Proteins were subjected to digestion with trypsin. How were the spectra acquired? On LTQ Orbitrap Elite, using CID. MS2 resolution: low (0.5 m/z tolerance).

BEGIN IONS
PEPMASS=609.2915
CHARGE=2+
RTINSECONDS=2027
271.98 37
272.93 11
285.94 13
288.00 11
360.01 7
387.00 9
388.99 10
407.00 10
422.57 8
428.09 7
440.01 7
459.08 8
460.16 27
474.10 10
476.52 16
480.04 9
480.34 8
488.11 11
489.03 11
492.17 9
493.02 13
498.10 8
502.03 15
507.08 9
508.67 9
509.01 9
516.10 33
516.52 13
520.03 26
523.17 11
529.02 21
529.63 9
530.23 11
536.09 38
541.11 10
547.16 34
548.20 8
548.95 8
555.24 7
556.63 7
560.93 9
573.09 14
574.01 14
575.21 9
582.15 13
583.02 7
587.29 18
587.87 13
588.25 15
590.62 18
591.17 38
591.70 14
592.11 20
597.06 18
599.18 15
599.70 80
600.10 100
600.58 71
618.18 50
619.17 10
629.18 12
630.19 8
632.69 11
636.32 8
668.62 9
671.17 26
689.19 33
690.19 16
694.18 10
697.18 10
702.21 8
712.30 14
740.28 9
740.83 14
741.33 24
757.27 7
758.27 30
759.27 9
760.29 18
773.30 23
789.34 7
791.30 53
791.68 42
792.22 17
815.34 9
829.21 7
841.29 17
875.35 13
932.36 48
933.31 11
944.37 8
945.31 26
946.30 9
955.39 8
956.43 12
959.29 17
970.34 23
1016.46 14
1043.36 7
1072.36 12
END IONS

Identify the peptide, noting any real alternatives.
1. DAVGDAAASGDLR	firm

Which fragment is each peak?
285.94 = b3; 288.00 = y2; 440.01 = b5-H2O; 460.16 = y4; 516.10 = y11++; 529.02 = b6; 547.16 = y5; 548.20 = y5 isotope; 582.15 = b7-H2O; 618.18 = y6; 619.17 = y6 isotope; 671.17 = b8; 689.19 = y7; 690.19 = y7 isotope; 758.27 = b9; 759.27 = b9 isotope; 760.29 = y8; 875.35 = y9; 932.36 = y10; 933.31 = y10 isotope; 1043.36 = b12

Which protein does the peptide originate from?
30S ribosomal protein S1 (GGE66_006324, A0A7X0DYF1, Rhizobium leguminosarum), residues 445 to 457 (other genes whose proteins hold it: 2).

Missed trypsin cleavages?
Missed sites: 0.

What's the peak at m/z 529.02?
The signal at m/z 529.02 is annotated b6: the first 6 residues (DAVGDA), charge 1+.

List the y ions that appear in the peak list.
y2, y4, y5, y6, y7, y8, y9, y10 and y11.